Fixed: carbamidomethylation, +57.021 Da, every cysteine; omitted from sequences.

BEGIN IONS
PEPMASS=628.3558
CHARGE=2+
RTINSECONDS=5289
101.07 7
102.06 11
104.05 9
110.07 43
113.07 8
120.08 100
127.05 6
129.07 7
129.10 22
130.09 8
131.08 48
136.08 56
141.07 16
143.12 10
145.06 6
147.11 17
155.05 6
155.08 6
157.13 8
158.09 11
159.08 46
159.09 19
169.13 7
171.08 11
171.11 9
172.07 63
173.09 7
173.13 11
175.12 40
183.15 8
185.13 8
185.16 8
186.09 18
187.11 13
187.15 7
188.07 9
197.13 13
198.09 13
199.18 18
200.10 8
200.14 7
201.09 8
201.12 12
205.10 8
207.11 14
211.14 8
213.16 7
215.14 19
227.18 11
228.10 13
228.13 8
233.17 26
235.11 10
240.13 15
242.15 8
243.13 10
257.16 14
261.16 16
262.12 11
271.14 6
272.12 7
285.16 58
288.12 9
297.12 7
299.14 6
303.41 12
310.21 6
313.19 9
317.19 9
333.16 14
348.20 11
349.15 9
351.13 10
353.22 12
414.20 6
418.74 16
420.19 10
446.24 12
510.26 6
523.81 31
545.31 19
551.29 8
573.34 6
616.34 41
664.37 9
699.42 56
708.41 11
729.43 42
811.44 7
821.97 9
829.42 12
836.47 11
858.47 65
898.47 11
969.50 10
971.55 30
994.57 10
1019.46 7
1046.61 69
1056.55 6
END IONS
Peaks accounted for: 858.47 = y8, 172.07 = b2, 285.16 = b3, 729.43 = y7, 616.34 = y6, 175.12 = y1, 971.55 = y9, 545.31 = y5, 257.16 = a3, 446.24 = y4, 158.09 = y1-17, 102.06 = immonium E, 317.19 = y3, 272.12 = internal EAA, 510.26 = b5-17, 155.05 = b2-17
Possible identities:
1. GNLLELAVEAAR | 0.99
Molecular formula: C54H94N16O18
Monoisotopic mass: 1254.6932 Da
Error: +3.1 ppm
Bond coverage: 9 of 11
Observed mass: 1254.697 Da

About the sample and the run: Peptides were generated by digestion with trypsin. The spectra were recorded with HCD fragmentation.